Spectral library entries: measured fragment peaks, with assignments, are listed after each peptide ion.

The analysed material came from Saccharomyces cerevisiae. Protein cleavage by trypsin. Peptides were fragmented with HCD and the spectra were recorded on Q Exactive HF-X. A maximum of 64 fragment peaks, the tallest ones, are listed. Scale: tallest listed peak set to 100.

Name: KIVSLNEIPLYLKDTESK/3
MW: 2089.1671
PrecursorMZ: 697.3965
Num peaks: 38
147.113 25 y1
167.055 15
171.113 25
173.128 20
183.149 24 internal-IP-CO
199.179 16
211.144 17 internal-IP
221.084 16
225.042 24
228.971 14
234.146 33 y2
239.095 57
242.187 14 b2
295.103 30
299.062 19
300.195 30
308.647 14
369.119 19
390.298 14
404.928 15
514.337 12
579.259 15 y5
597.326 46 y10++
704.358 15
705.371 17
707.351 26 y6
769.988 15
784.454 54 b7
785.439 24
897.532 38 b8
909.462 15
924.992 26 y16++
983.501 33 y8
1096.588 16 y9
1193.645 100 y10
1194.619 65
1506.847 14
1949.207 18
How sure: 0.99